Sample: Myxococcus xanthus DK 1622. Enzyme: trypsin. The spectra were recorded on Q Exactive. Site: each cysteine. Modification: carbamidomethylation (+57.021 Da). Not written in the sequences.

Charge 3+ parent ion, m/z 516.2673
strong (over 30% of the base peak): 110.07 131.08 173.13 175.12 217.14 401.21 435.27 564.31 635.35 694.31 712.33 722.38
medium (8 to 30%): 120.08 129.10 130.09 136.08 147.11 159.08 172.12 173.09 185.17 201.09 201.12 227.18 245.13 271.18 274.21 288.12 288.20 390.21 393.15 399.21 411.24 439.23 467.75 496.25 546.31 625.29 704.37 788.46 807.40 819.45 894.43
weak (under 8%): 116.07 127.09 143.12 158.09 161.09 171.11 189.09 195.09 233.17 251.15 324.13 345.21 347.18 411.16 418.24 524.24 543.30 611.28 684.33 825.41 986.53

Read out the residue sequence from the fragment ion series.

Given a precursor m/z of 516.2673 and a charge of 3+, the neutral mass equals 1545.780 Da.

y series, read from the C-terminus, starting from water plus a proton (19.018):
y1 175.12: +156.10 = R
y2 288.20: +113.08 = L/I
y3 435.27: +147.07 = F
y4 564.31: +129.04 = E
y5 635.35: +71.04 = A
y6 722.38: +87.03 = S
From the last y ion up to MH+: 824.41 = an unresolved gap

b ladder, read from the N-terminal end, beginning with a proton (1.007):
b2 189.09: +188.08 = tentatively S + T, order unknown
b4 439.23: +250.14 = tentatively H + L/I, order unknown
b5 496.25: +57.02 = G
b6 625.29: +129.04 = E
b7 712.33: +87.04 = S
b8 825.41: +113.08 = L/I

So far the sequence reads [188.08][250.14]GESLSAEFLR, with masses in place of the unread parts. Read L as L or I.

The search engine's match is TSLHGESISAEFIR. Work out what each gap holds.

188.08: TS, 188.080 by calculation
250.14: LH, 250.143 by calculation
Whole peptide: calculated 1545.779 Da, measured 1545.780.

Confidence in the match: high
Fragment matches: {"175.12": "y1", "288.20": "y2", "435.27": "y3", "564.31": "y4", "635.35": "y5", "722.38": "y6", "189.09": "b2", "439.23": "b4", "496.25": "b5", "625.29": "b6", "712.33": "b7", "825.41": "b8", "158.09": "y1-NH3", "271.18": "y2-NH3", "546.31": "y4-H2O", "704.37": "y6-H2O", "694.31": "b7-H2O", "807.40": "b8-H2O", "894.43": "b9-H2O", "161.09": "a2", "411.24": "a4", "684.33": "a7", "131.08": "int SA-CO", "159.08": "int SA", "173.09": "int AE-CO", "173.13": "int SL-CO", "195.09": "int HG", "201.09": "int AE", "201.12": "int SL", "251.15": "int LH", "288.12": "int SAE", "324.13": "int HGE", "411.16": "int HGES", "110.07": "imm H", "120.08": "imm F"}